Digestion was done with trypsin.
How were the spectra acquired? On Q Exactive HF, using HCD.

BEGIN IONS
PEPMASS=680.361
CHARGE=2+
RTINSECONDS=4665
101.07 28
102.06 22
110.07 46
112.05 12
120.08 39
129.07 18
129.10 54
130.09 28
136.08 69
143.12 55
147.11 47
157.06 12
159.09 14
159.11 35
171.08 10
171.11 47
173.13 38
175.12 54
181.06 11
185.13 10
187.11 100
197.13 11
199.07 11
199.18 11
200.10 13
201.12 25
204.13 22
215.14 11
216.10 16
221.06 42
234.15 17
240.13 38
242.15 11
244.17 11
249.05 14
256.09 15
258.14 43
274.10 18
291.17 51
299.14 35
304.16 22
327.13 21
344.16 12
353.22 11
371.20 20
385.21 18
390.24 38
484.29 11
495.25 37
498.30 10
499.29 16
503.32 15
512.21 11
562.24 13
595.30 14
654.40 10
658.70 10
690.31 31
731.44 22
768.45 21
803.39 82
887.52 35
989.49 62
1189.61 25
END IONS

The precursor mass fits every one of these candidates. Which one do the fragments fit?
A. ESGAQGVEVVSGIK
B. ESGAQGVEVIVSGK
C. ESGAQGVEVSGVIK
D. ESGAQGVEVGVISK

B. Number of matched b and y ions: 5 for A, 8 for B, 5 for C and 6 for D.

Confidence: 99%
Annotation:
- 101.07: imm(Q)
- 102.06: a1
- 129.10: y1-H2O
- 130.09: y1-NH3
- 147.11: y1
- 187.11: y2-NH3
- 199.07: b2-H2O
- 204.13: y2
- 216.10: SGA internal
- 256.09: b3-H2O
- 274.10: b3
- 291.17: y3
- 327.13: b4-H2O
- 344.16: SGAQ internal
- 385.21: GVEV internal
- 390.24: y4
- 499.29: y10-H2O^2
- 503.32: y5
- 512.21: b6-H2O
- 731.44: y7
- 887.52: y9